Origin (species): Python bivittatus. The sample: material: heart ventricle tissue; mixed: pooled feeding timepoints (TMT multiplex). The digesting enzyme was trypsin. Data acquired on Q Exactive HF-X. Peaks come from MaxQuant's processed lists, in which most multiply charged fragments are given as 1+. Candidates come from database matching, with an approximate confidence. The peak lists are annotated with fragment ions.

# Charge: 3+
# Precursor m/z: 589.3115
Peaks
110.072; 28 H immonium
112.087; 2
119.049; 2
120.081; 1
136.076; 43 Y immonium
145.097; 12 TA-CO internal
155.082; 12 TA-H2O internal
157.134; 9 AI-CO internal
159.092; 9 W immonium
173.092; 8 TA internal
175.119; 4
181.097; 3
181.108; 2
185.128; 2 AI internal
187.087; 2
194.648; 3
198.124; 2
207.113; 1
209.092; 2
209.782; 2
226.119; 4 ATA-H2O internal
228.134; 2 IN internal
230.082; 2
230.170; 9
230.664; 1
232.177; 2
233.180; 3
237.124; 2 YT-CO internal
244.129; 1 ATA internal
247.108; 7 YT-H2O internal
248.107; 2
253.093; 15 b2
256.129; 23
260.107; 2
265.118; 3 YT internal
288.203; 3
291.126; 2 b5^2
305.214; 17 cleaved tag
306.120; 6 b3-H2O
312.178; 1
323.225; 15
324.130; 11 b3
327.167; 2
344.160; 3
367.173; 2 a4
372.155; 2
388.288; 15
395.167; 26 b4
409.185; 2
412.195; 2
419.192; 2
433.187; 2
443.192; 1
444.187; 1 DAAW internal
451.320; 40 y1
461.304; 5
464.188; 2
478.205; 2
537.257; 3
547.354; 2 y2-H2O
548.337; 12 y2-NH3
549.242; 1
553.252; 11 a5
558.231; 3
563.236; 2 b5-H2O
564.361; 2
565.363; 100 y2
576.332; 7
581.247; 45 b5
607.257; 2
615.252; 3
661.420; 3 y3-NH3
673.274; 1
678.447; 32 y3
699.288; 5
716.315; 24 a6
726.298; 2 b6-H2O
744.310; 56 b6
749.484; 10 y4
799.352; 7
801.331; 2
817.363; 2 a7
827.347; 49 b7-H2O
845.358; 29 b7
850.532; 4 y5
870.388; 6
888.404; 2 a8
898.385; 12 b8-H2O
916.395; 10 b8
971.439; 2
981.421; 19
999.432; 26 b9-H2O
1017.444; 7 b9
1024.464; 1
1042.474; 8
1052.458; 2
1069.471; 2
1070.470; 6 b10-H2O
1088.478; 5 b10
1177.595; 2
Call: HDAAWYTATAINK[TMTpro], very strong, 99%
PTMs: a TMTpro tag on K13 | Calculated mass: 1764.9120 Da | Precursor error: +0.4 ppm | Matched intensity: 77% | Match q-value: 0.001 | Protein: Titin (TTN, A0A9F5I8Y1) | Protein positions: 1603-1615 | Species: Python bivittatus